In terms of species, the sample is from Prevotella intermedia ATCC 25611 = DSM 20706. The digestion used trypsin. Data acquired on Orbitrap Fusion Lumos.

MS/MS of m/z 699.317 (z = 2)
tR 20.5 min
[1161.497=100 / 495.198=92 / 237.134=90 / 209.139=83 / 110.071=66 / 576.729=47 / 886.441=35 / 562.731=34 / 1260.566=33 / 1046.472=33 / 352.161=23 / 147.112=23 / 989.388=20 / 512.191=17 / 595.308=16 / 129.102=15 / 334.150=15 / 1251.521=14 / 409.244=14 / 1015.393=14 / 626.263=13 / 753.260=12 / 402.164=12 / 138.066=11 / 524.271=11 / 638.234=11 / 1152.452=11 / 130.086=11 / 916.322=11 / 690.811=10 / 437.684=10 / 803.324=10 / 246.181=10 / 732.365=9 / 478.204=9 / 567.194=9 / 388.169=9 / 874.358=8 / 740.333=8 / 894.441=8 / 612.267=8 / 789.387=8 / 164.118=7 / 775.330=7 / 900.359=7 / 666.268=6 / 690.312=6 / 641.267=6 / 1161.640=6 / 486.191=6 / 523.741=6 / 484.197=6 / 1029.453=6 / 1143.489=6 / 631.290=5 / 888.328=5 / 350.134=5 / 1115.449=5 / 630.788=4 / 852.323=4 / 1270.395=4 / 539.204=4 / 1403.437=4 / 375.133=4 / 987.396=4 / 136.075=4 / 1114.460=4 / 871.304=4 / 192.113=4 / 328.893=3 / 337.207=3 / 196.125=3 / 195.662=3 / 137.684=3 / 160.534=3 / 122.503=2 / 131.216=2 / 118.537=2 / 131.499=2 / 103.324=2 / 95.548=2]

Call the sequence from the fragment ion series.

The precursor appears at m/z 699.317 with charge 2+; its neutral mass is 1396.619 Da.

y series, reading in from the C-terminus, initial value water plus a proton (19.018):
y1 147.112: +128.094 = K
y2 246.181: +99.069 = V
y3 409.244: +163.063 = Y
y4 524.271: +115.027 = D
y5 595.308: +71.037 = A
y6 732.365: +137.057 = H
y7 789.387: +57.022 = G
y8 886.441: +97.054 = P
y9 1046.472: +160.031 = C(+57.02)
y10 1161.497: +115.025 = D
y11 1260.566: +99.069 = V
Beyond the last y ion, up to the whole peptide (MH+): 137.06 = H

Start at 1.007 (a proton) and follow the b series from the N-terminus:
b2 237.134: +236.127 = possibly H + V
b3 352.161: +115.027 = D
b4 512.191: +160.030 = C(+57.02)
b6 666.268: +154.077 = possibly G + P
b7 803.324: +137.056 = H
b8 874.358: +71.034 = A
b9 989.388: +115.030 = D
b10 1152.452: +163.064 = Y
b11 1251.521: +99.069 = V
From the end of the b ladder to the whole peptide (MH+, less water): 128.10 = K

The peptide HVDC(+57.02)PGHADYVK is the match, with a theoretical mass of 1396.619 Da.

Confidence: confident
Fragment matches: 110.071 (imm(H)), 129.102 (y1-H2O+), 130.086 (y1-NH3+), 136.075 (imm(Y)), 147.112 (y1+), 209.139 (a2+), 237.134 (b2+), 246.181 (y2+), 334.150 (b3-H2O+), 350.134 (internal ADY), 352.161 (b3+), 375.133 (internal VDC(+57.02)), 402.164 (b7++), 409.244 (y3+), 437.684 (b8++), 478.204 (internal PGHAD), 484.197 (a4+), 486.191 (b9-H2O++), 495.198 (b9++), 512.191 (b4+), 523.741 (y9++), 524.271 (y4+), 576.729 (b10++), 595.308 (y5+), 626.263 (b11++), 630.788 (y11++), 631.290 (y11++ 13C), 641.267 (internal PGHADY), 666.268 (b6+), 690.312 (precursor-H2O++), 690.811 (precursor-H2O++ 13C), 732.365 (y6+), 775.330 (a7+), 789.387 (y7+), 803.324 (b7+), 874.358 (b8+), 886.441 (y8+), 989.388 (b9+), 1029.453 (y9-NH3+), 1046.472 (y9+), 1143.489 (y10-H2O+), 1152.452 (b10+), 1161.497 (y10+), 1251.521 (b11+), 1260.566 (y11+)